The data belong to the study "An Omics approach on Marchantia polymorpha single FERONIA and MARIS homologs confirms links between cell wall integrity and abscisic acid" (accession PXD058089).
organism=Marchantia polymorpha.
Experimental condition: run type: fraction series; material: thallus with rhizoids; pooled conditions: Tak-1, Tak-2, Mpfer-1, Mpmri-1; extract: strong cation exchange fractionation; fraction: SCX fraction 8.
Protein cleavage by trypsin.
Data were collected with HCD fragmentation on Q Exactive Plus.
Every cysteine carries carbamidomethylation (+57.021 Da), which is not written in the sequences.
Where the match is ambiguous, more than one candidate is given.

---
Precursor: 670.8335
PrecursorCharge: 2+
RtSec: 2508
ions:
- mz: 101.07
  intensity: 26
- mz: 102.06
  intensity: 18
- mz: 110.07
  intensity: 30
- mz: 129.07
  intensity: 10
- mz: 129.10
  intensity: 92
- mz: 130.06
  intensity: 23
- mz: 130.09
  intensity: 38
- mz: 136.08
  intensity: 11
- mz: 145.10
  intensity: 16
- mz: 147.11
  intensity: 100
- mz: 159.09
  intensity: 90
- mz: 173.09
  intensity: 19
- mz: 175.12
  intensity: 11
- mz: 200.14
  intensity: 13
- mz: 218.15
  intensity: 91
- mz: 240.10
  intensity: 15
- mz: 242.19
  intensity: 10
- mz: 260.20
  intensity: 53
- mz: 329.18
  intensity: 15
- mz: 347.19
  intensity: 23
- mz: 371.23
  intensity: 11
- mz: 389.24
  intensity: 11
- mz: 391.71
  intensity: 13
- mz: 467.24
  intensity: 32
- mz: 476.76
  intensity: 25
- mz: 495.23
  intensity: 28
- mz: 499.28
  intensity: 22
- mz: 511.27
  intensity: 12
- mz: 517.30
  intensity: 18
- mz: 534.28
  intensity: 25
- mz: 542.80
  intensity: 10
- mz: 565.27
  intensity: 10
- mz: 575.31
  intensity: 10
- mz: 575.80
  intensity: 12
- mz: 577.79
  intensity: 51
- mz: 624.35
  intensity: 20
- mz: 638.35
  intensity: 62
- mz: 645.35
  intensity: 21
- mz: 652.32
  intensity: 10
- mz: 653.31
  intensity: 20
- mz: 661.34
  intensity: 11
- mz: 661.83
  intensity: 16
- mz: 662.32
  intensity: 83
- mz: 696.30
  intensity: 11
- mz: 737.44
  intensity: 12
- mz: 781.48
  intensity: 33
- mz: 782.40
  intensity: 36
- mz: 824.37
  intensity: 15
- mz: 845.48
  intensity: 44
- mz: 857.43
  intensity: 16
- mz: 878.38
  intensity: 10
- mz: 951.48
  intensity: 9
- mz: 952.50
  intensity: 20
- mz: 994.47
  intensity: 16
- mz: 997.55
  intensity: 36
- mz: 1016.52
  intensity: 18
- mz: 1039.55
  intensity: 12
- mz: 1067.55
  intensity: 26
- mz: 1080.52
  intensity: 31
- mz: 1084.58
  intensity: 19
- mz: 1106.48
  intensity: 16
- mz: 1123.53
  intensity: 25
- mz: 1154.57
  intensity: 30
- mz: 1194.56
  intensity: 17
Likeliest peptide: WSDGLHQAVEAK (confidence 85%) / WSDGIHQAVEAK (confidence 10%)
Formula: C59H89N17O19 | Calculated mass: 1339.6521 Da | Mass error: +0.3 ppm | Matched intensity: 61% | Backbone bonds with an ion: 9 of 11
Fragment annotation for the first candidate: y1 = 147.11; y2 = 218.15; y3 = 347.19; y5 = 517.30; y6 = 645.35; y7 = 782.40; y7++ = 391.71; y9 = 952.50; y9++ = 476.76; y10 = 1067.55; y10++ = 534.28; y11 = 1154.57; y11++ = 577.79; b6 = 696.30; b7 = 824.37; b9 = 994.47; b10 = 1123.53; b11 = 1194.56; y1-H2O = 129.10; y1-NH3 = 130.09; y2-H2O = 200.14; y3-H2O = 329.18; y5-H2O = 499.28; b8-NH3 = 878.38; b10-NH3 = 1106.48; p-H2O++ = 661.83; p-NH3++ = 662.32; Imm-Q = 101.07; Imm-E = 102.06; Imm-H = 110.07; Imm-W = 159.09